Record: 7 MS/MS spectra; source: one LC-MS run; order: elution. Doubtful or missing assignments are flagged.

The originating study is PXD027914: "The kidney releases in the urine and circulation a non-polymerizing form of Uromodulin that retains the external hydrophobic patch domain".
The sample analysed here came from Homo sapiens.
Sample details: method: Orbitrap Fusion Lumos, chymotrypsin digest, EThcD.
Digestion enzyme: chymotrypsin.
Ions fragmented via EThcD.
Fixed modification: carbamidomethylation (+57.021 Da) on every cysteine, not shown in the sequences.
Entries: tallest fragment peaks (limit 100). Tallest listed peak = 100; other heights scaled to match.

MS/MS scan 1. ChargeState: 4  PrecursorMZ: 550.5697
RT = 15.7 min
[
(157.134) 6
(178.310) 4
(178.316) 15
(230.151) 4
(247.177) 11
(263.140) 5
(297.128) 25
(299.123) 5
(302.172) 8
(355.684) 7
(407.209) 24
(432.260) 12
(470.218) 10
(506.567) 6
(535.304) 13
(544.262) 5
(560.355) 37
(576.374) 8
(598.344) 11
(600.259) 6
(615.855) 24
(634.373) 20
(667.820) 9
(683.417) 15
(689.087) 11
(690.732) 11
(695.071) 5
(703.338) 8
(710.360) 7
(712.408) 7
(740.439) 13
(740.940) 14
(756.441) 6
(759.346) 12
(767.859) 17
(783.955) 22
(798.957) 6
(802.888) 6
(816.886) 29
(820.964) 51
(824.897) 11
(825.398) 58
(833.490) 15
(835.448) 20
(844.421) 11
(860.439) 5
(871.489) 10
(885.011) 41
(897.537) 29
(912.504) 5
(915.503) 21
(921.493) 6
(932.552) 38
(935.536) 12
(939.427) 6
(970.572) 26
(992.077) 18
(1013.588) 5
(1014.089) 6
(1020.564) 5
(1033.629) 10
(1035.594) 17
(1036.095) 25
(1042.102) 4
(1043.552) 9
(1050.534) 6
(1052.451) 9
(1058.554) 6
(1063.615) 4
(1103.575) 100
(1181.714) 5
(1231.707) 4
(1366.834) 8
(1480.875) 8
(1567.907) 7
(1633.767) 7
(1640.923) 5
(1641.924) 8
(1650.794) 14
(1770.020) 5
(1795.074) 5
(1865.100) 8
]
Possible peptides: unknown

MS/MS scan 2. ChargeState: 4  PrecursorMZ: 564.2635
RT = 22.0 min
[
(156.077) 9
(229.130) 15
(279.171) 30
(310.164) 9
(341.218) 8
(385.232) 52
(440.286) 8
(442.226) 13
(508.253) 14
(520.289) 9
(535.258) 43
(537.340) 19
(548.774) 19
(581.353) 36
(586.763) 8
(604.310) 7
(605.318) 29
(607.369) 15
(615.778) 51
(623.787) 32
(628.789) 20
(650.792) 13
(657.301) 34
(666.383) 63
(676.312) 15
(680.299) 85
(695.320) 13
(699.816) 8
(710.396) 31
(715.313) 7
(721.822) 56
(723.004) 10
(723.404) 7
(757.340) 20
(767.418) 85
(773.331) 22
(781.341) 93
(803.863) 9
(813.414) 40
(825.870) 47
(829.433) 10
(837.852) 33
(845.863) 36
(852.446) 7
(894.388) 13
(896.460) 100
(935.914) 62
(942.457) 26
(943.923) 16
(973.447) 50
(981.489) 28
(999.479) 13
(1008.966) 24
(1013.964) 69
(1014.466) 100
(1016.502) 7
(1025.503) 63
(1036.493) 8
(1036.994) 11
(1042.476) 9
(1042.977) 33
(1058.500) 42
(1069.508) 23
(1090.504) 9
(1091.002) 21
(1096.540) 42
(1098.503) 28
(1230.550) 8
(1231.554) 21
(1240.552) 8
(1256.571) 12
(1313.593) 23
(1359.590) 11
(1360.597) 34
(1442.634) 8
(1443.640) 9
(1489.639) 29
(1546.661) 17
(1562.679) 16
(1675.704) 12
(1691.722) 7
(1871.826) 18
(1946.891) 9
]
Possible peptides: unknown

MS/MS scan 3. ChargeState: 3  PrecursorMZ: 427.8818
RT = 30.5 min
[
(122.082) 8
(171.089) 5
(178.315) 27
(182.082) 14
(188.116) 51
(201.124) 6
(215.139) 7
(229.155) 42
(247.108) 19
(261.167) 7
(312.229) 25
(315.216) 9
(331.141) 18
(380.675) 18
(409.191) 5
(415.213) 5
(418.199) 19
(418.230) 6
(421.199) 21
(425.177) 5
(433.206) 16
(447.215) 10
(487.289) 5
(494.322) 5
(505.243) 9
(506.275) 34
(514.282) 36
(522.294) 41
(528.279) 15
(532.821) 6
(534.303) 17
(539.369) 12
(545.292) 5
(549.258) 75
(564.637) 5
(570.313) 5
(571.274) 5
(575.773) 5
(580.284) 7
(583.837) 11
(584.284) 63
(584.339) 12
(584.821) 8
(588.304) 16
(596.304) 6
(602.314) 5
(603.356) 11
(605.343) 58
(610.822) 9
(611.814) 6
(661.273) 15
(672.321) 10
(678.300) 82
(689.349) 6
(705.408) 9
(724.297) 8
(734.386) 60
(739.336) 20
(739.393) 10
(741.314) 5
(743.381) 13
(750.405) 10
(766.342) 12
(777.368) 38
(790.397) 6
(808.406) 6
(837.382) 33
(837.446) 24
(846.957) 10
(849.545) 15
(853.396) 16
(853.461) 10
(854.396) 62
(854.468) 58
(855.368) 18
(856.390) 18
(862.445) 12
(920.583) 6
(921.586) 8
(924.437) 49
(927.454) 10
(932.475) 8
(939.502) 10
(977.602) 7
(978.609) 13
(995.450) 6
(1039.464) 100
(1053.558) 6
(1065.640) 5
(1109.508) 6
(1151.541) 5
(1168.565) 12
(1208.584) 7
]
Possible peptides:
1. RSCQEVFDKL (99%)
Calculated monoisotopic mass: 1280.6183 Da; Precursor mass error: +4.1 ppm; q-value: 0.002; Protein match: Beta-1,4-glucuronyltransferase 1 (B4GAT1, O43505); Residues: 180-189; Organism: Homo sapiens
Peak assignments: y3^2+ = 188.116; y4 = 522.294; y6 = 750.405; z4 = 506.275; z5 = 605.343; z6 = 734.386; z7 = 862.445; z9 = 1109.508; b5 = 661.273; b5^2+ = 331.141; b6^2+ = 380.675; b9^2+ = 575.773; c2 = 261.167; c3 = 421.199; c4 = 549.258; c5 = 678.300; c6 = 777.368; c7 = 924.437; c8 = 1039.464; c9^2+ = 584.284; y5-H2O = 603.356

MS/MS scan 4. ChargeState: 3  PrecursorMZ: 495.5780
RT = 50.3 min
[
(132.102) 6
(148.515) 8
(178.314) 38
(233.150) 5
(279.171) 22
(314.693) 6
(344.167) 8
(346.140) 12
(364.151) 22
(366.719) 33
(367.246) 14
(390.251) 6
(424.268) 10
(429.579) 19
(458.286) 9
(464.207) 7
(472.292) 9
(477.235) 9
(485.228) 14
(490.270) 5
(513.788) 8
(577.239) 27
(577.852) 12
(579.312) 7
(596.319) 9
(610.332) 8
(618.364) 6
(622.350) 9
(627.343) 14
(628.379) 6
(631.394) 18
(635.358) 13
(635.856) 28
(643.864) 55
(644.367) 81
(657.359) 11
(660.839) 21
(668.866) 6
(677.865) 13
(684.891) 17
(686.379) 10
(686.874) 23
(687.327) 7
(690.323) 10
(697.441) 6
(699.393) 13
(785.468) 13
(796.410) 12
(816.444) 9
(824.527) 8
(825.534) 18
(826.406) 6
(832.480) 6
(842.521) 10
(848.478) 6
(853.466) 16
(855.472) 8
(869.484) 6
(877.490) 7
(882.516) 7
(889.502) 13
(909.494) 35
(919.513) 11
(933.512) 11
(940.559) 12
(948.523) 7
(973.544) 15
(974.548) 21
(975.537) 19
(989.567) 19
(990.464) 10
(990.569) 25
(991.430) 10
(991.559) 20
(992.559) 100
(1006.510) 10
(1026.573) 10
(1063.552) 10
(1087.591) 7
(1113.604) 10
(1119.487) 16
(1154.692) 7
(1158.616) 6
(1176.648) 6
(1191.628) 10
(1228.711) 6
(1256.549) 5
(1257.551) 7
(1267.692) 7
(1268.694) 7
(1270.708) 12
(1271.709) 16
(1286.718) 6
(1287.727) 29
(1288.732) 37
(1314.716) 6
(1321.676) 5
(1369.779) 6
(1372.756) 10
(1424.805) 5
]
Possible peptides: no reliable match

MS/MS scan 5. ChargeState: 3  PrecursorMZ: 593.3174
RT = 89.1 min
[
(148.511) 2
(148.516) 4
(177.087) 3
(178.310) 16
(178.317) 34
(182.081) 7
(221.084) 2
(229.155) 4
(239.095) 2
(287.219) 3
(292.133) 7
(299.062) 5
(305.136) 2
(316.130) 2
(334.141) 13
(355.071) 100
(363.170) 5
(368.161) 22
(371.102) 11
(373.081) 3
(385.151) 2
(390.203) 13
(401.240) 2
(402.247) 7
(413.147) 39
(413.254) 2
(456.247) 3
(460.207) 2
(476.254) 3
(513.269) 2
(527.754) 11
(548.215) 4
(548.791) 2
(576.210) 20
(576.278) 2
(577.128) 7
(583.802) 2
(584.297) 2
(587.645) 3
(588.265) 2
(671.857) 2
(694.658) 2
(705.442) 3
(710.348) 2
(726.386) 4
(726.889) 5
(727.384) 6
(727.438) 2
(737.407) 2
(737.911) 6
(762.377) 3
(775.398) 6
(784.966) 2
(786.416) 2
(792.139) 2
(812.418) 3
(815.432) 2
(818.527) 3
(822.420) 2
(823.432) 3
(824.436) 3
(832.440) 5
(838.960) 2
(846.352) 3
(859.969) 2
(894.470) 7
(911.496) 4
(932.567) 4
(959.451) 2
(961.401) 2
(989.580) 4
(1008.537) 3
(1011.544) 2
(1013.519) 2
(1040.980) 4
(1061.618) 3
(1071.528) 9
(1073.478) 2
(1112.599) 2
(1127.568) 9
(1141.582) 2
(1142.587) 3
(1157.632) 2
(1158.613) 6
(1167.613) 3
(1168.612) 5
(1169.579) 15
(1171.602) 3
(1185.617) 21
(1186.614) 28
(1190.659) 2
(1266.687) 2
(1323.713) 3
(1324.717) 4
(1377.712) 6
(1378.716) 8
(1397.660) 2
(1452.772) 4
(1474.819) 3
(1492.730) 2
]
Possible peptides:
1. IRDHINLPGFSGQNPL (90%)
Calculated monoisotopic mass: 1776.9271 Da; Precursor mass error: +1.8 ppm; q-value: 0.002; Protein match: Purine nucleoside phosphorylase (PNP, P00491); Residues: 132-147; Organism: Homo sapiens
Peak assignments: y2 = 229.155; y7 = 762.377; z10 = 1013.519; z11 = 1127.568; z13 = 1377.712; z14 = 1492.730; b14^2+ = 775.398; c2 = 287.219; c3 = 402.247; c12 = 1324.717; c13 = 1452.772; c13^2+ = 726.889; c15^2+ = 832.440; z4+H = 456.247; z5+H = 513.269; z13+H = 1378.716; c3-H = 401.240; c11-H = 1266.687; c12-H = 1323.713; prec-NH3^3+ = 587.645

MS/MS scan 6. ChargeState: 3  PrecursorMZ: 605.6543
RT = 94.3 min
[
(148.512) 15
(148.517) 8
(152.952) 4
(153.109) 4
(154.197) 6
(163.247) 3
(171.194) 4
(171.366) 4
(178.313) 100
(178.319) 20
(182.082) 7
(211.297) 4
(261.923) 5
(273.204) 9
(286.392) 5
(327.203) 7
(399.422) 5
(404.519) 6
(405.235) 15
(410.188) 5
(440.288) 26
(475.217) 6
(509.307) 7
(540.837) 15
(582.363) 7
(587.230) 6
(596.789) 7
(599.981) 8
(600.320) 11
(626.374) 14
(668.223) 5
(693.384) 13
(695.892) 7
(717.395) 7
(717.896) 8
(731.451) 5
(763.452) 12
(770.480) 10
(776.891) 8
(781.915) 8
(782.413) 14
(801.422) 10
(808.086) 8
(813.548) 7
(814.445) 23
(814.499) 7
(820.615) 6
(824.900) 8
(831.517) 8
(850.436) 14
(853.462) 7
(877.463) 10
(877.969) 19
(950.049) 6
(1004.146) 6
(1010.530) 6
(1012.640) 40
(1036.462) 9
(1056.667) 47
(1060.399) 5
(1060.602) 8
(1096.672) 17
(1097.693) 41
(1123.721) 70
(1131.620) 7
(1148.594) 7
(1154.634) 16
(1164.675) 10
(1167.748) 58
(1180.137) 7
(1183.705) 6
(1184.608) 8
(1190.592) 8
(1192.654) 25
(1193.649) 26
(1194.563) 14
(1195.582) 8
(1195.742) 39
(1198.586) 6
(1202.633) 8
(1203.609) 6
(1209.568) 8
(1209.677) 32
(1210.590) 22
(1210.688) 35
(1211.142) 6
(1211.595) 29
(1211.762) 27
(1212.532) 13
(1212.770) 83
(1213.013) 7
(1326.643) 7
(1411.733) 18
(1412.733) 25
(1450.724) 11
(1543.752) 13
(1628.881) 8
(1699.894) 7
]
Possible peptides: no confident match

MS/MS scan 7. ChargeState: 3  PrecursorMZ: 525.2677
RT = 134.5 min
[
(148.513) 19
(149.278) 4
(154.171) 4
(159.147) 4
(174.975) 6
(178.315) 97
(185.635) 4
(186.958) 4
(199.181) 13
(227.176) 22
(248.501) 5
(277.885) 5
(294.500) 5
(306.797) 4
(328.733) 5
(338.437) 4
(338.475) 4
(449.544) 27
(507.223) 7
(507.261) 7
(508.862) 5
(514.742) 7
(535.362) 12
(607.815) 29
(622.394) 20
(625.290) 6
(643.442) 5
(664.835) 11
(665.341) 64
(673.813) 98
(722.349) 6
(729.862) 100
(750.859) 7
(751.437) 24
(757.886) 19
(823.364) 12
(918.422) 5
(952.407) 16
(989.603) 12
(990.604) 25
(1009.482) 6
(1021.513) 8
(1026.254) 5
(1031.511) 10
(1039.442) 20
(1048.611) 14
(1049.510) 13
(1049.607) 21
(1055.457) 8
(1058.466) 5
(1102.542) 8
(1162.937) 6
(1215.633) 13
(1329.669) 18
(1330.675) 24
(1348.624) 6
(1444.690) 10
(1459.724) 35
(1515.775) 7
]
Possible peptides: no peptide assigned